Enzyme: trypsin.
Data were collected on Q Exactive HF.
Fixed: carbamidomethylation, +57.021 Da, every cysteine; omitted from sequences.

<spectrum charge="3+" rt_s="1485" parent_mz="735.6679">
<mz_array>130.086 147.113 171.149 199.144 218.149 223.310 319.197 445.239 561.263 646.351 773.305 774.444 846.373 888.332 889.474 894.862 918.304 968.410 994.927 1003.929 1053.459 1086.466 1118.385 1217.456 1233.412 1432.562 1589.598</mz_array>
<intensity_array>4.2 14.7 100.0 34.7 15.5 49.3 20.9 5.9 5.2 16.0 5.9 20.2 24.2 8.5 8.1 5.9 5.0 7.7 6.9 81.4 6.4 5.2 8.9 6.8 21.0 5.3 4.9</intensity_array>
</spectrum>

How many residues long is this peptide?
A total of 20 residues.

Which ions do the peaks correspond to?
147.113,y1
218.149,y2
319.197,y3
646.351,y6
774.444,y7
889.474,y8
445.239,y8^2+
846.373,y15^2+
968.410,y17^2+
1003.929,y18^2+
1053.459,y19^2+
199.144,b2
1086.466,b10
130.086,y1-NH3
994.927,y18-H2O^2+
171.149,a2

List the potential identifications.
VVAEDARDDDDDDKNNVTAK - 99%

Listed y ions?
y1, y2, y3, y6, y7, y8, y15, y17, y18 and y19.

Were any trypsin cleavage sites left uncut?
After R7 and K14; 2 in total.

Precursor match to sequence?
Compared with the calculated m/z (735.6682), the error amounts to -0.5 ppm.

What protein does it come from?
KH domain-containing protein At4g18375 family (KK1_019251, A0A151TC85), residues 111 to 130.